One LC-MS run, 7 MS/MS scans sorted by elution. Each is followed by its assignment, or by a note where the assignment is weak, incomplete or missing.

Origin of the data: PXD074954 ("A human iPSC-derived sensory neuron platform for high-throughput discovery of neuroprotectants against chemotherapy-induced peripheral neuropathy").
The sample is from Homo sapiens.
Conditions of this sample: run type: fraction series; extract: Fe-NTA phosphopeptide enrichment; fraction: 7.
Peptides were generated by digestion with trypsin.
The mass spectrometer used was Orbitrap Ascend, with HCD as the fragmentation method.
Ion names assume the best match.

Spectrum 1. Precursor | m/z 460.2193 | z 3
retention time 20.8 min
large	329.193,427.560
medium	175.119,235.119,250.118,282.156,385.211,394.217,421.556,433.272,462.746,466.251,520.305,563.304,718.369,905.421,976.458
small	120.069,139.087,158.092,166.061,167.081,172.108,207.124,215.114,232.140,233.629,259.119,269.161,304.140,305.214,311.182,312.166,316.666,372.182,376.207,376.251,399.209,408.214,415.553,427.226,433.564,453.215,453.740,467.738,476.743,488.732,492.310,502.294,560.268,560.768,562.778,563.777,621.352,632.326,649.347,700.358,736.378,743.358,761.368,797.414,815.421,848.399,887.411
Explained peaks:
mz,ion
329.19,y3
427.56,parent-H3PO4+++
718.37,b5-H3PO4
175.12,y1
905.42,y9-H3PO4
466.25,y4
520.31,b3
235.12,int. PH
433.27,b2
282.16,y5++
563.30,y5
312.17,y3-NH3
233.63,y4++
649.35,b4
376.25,b1
815.42,b6-H3PO4
632.33,y6-H3PO4
207.12,int. PH-CO
476.74,b7-H3PO4++
316.67,y6-H3PO4++
761.37,y7-H3PO4
502.29,b3-H2O
232.14,y2
492.31,a3
848.40,y8-H3PO4
311.18,y3-H2O
621.35,a4
305.21,cleaved tag
215.11,y2-NH3
158.09,y1-NH3
453.22,y9-H3PO4++
Candidate: (tmtpro)-AGSES(ph)PHPGR, 0.99
Mods: a TMTpro tag on the N-terminus and phosphorylation on S5; Formula: C48[13C]7H89N16[15N]2O21P; Intensity explained: 74%; From protein: Nck-associated protein 5-like (NCKAP5L, Q9HCH0); Location: 626-635

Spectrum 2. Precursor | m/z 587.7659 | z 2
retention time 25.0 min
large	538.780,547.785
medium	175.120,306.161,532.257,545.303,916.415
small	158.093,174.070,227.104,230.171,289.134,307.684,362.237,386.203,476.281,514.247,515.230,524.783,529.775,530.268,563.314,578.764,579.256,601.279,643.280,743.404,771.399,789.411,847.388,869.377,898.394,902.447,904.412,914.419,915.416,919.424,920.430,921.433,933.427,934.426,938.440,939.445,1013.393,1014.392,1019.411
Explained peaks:
mz,ion
538.78,parent-H3PO4++
532.26,y4
545.30,b3-H3PO4
306.16,y2
175.12,y1
771.40,b5-H3PO4
476.28,b2
289.13,y2-NH3
362.24,b1
869.38,b5
158.09,y1-NH3
515.23,y4-NH3
578.76,parent-H2O++
227.10,int. PE
902.45,b6-H3PO4
514.25,y4-H2O
601.28,y5-H3PO4
579.26,parent-NH3++
643.28,b3
Candidate: (tmtpro)-GNS(ph)PEMR, 0.99
Mods: a TMTpro tag on the N-terminus and phosphorylation on S3; Formula: C38[13C]7H77N12[15N]2O18PS; Intensity explained: 67%; From protein: Junctional cadherin 5-associated protein (JCAD, Q9P266); Location: 883-889

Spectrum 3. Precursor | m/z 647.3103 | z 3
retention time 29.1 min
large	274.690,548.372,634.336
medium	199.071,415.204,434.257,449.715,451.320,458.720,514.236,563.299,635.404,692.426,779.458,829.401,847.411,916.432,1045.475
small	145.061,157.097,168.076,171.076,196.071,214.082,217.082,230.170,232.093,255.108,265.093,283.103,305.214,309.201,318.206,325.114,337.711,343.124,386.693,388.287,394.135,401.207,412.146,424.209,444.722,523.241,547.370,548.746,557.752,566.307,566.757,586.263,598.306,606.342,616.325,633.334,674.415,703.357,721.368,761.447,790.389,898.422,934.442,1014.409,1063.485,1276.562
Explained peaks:
mz,ion
548.37,y2
634.34,b3
274.69,y2++
451.32,y1
563.30,b2
692.43,y4
779.46,y5
847.41,b6-H3PO4
199.07,int. SE-H2O
635.40,y3
434.26,b1
790.39,b5-H3PO4
721.37,b4
1014.41,b7-H2O
674.42,y4-H2O
606.34,a3
145.06,int. GS
305.21,cleaved tag
337.71,y4-H2O++
217.08,int. SE
1063.49,b8-H3PO4
761.45,y5-H2O
703.36,b4-H2O
214.08,int. SGS-H2O
616.33,b3-H2O
232.09,int. SGS
934.44,b7-H3PO4
318.21,y3++
309.20,y3-H2O++
Candidate: (tmtpro)-EEASS(ph)GSESGSPK(tmtpro), 0.95
Mods: a TMTpro tag on the N-terminus, phosphorylation on S5 and a TMTpro tag on K13; Formula: C64[13C]14H129N16[15N]4O34P; Intensity explained: 69%; From protein: Chromodomain-helicase-DNA-binding protein 2 (CHD2, O14647); Location: 126-138

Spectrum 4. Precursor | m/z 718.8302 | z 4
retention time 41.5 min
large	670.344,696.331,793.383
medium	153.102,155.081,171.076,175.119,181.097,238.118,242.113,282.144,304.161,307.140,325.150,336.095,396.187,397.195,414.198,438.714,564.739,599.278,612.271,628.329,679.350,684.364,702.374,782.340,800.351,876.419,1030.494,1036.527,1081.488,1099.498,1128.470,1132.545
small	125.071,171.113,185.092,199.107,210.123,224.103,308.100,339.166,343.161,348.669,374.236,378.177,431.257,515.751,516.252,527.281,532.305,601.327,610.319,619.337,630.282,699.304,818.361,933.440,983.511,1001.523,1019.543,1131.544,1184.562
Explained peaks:
mz,ion
793.38,y7
696.33,y6
1030.49,y10-H3PO4
397.20,y7++
438.71,y8-H3PO4++
800.35,b5-H2O
336.10,int. PGT(ph)
564.74,y10++
181.10,int. TP-H2O
1128.47,y10
282.14,int. PPS
414.20,int. PGSTA
155.08,int. PG
242.11,int. PGS
599.28,y5
1099.50,b8-H2O
175.12,y1
876.42,y8-H3PO4
1132.55,y11-H3PO4 13C
612.27,b3-H2O
527.28,int. PGSTAI
933.44,y9-H3PO4
532.31,b3-H3PO4
171.11,int. TP-CO
516.25,y10-H3PO4++ 13C
515.75,y10-H3PO4++
1131.54,y11-H3PO4
224.10,int. PGS-H2O
630.28,b3
699.30,b4-H2O
619.34,b4-H3PO4
343.16,int. TPGS
348.67,y6++
185.09,int. PS
818.36,b5
199.11,int. TP
431.26,b2-H3PO4
Candidate: (tmtpro)-S(ph)GTSTPTTPGSTAITPGT(ph)PPSYSSR, 0.98
Mods: a TMTpro tag on the N-terminus, phosphorylation on S1 and phosphorylation on T18; Formula: C109[13C]7H189N29[15N]2O49P2; Intensity explained: 61%; From protein: Microtubule-associated protein 2 (MAP2, P11137); Location: 1588-1612

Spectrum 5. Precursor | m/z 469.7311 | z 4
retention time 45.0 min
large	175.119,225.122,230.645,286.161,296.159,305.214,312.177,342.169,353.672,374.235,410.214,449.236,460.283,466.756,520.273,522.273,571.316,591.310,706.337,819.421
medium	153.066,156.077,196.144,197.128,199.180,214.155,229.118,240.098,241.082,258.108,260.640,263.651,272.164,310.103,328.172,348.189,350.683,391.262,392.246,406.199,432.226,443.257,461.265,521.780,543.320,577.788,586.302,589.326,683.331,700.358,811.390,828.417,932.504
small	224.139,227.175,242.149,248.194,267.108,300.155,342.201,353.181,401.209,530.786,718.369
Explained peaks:
mz,ion
706.34,y6
175.12,y1
410.21,y7++
591.31,y5
312.18,y2
353.67,y6++
449.24,y3
466.76,y8++
819.42,y7
522.27,y9-NH3++
296.16,y5++
305.21,cleaved tag
520.27,y4
225.12,y3++
199.18,int. LL-CO
589.33,b3-H3PO4
240.10,int. QE-H2O
521.78,y9-H2O++
229.12,int. LD
214.16,int. QL-CO
260.64,y4++
258.11,int. QE
461.27,b2-H3PO4
586.30,y10-H2O++
932.50,y8
392.25,b1
401.21,y7-H2O++
242.15,int. QL
718.37,b4-H3PO4
342.20,int. LLD
300.16,int. LDA
227.18,int. LL
530.79,y9++
Candidate: (tmtpro)-SS(ph)QEQLLDAAHHR, 0.80; else (tmtpro)-S(ph)SQEQLLDAAHHR, 0.15
The peaks do not settle the modification site.
From protein: Bridge-like lipid transfer protein family member 1 (BLTP1, Q2LD37); Location: 4612-4624

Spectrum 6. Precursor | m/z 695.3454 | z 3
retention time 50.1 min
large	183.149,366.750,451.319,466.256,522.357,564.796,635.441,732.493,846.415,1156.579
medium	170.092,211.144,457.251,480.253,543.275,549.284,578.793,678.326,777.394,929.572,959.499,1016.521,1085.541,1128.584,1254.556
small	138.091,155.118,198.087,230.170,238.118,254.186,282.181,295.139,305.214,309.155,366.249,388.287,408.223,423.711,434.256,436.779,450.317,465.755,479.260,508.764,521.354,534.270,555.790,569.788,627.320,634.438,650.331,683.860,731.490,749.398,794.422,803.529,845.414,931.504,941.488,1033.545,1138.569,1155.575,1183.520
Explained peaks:
mz,ion
522.36,y2
732.49,y4
451.32,y1
366.75,y4++
183.15,int. PL-CO
635.44,y3
846.42,b5-H3PO4
959.50,b6-H3PO4
678.33,b3
777.39,b4
549.28,b2
211.14,int. PL
1254.56,b9-H3PO4
929.57,y7-H3PO4
1016.52,b7-H3PO4
282.18,int. APL
1183.52,b8-H3PO4
434.26,b1
305.21,cleaved tag
650.33,a3
749.40,a4
803.53,y5
436.78,y6-H3PO4++
Candidate: (tmtpro)-EDEVS(ph)IGS(ph)APLAK(tmtpro), 0.99
Mods: a TMTpro tag on the N-terminus, phosphorylation on S5, phosphorylation on S8 and a TMTpro tag on K13; Formula: C72[13C]14H146N16[15N]4O34P2; Intensity explained: 59%; From protein: Intermembrane lipid transfer protein VPS13B (VPS13B, Q7Z7G8); Location: 995-1007

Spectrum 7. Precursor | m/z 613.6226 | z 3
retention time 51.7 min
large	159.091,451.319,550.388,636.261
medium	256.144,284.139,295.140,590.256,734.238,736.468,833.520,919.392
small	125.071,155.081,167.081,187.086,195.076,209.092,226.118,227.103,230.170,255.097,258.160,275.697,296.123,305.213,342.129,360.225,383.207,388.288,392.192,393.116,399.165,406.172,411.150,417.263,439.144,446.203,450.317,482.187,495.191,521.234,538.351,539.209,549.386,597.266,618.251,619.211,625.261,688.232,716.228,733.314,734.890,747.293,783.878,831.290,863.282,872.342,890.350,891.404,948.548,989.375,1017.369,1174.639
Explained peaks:
mz,ion
451.32,y1
550.39,y2
159.09,immonium W
833.52,y4
284.14,int. PW
256.14,int. PW-CO
736.47,y3
619.21,int. PGAS(ph)PE
255.10,b2-H2O
417.26,y4++
734.89,y11-H3PO4++
393.12,int. PGAS(ph)
342.13,int. PED
155.08,int. PG
226.12,int. PGA
399.17,int. DPW
948.55,y5
305.21,cleaved tag
209.09,int. EP-H2O
383.21,int. PWV
1174.64,y7
275.70,y2++
227.10,int. EP
625.26,int. PEDPW
783.88,y11++
360.23,y3-NH3++
Candidate: (ac)-TEPGAS(ph)PEDPWVK(tmtpro), 0.99
Mods: acetylation on the N-terminus, phosphorylation on S6 and a TMTpro tag on K13; Formula: C73[13C]7H121N16[15N]2O29P; Intensity explained: 62%; From protein: Max-like protein X (MLX, Q9UH92); Location: 2-14